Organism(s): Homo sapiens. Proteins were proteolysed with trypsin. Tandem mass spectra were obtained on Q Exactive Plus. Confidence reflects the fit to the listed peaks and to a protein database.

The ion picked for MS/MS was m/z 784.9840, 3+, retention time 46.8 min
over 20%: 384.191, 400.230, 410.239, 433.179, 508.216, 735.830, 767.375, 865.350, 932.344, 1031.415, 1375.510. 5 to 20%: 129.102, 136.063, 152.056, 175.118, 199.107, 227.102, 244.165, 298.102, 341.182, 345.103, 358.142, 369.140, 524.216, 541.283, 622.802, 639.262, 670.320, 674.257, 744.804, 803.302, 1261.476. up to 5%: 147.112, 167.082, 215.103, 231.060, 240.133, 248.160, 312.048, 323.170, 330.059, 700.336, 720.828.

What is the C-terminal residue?
K, that is, lysine.

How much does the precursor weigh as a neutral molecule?
2351.930 Da, found by subtracting 1.00728 from the m/z and multiplying the difference by 3.

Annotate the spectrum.
129.102 y(1)-H2O, 147.112 y(1), 199.107 int(PE-CO), 215.103 int(VD), 227.102 int(PE), 231.060 int(DD), 240.133 b(2)-H2O, 244.165 y(2), 345.103 int(DDN), 358.142 int(PEM), 384.191 y(7)-H3PO4²⁺, 410.239 y(4)-H3PO4, 433.179 y(7)²⁺, 508.216 y(4), 541.283 y(5)-H3PO4, 639.262 y(5), 670.320 y(6)-H3PO4, 674.257 b(6), 744.804 b(13)²⁺, 767.375 y(7)-H3PO4, 803.302 b(7), 865.350 y(7), 932.344 b(8), 1031.415 b(9), 1261.476 b(11), 1375.510 b(12)

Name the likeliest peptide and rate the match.
KEADDDEEVDDNIPEMPS(+79.97)PK
Estimated confidence: firm, 99%

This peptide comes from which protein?
DNA (cytosine-5)-methyltransferase 1 (DNMT1, P26358), residues 697 to 716.

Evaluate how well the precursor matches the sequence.
Expected m/z 784.9857; deviation -2.1 ppm.

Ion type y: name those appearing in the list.
y1, y2, y4, y5 and y7.